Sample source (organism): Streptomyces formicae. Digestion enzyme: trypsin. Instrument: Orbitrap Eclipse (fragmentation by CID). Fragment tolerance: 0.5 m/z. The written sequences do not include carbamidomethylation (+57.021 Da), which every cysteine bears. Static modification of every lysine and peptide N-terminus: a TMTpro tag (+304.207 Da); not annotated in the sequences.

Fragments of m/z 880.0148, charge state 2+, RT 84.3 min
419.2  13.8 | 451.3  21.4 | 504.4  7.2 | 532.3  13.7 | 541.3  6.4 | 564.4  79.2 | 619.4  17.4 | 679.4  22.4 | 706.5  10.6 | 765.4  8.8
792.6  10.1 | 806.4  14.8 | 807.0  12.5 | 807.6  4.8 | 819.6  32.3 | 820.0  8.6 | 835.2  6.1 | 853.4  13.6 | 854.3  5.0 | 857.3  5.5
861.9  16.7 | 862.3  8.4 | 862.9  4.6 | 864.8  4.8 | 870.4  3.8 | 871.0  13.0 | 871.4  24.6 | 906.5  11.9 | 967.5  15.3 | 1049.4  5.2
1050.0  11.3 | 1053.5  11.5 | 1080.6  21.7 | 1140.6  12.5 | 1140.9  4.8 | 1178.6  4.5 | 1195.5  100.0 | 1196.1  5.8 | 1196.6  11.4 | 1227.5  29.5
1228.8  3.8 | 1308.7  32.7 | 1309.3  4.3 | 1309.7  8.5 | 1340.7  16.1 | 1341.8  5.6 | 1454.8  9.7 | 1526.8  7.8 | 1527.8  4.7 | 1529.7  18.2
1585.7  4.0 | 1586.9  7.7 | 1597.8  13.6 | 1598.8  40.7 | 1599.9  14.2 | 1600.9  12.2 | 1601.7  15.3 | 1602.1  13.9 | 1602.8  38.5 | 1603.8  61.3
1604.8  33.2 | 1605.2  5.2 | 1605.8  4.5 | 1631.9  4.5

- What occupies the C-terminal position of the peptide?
  K (lysine).

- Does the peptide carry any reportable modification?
  Modifications to report: none.

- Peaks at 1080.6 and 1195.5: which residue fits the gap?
  The spacing of 114.9 matches aspartate (D), whose residue mass is 115.0.

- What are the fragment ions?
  {"451.3": "y1 +K", "564.4": "y2 +L", "679.4": "y3 +D", "792.6": "y4 +L", "906.5": "y5 +N", "1053.5": "y6 +F", "1140.6": "y7 +S", "1227.5": "y8 +S", "1340.7": "y9 +L", "419.2": "b1 +N", "532.3": "b2 +L", "619.4": "b3 +S", "706.5": "b4 +S", "853.4": "b5 +F", "967.5": "b6 +N", "1080.6": "b7 +L", "1195.5": "b8 +D", "1308.7": "b9 +L", "1178.6": "b8-NH3", "504.4": "a2", "871.0": "precursor-H2O^2", "854.3": "b5 isotope", "1341.8": "y9 isotope"}

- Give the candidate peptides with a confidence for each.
  NLSSFNLDLK
Conf.: secure

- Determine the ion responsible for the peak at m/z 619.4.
  Identity of m/z 619.4: b3 - the first 3 residues (NLS), charge 1+.

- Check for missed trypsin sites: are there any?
  Zero.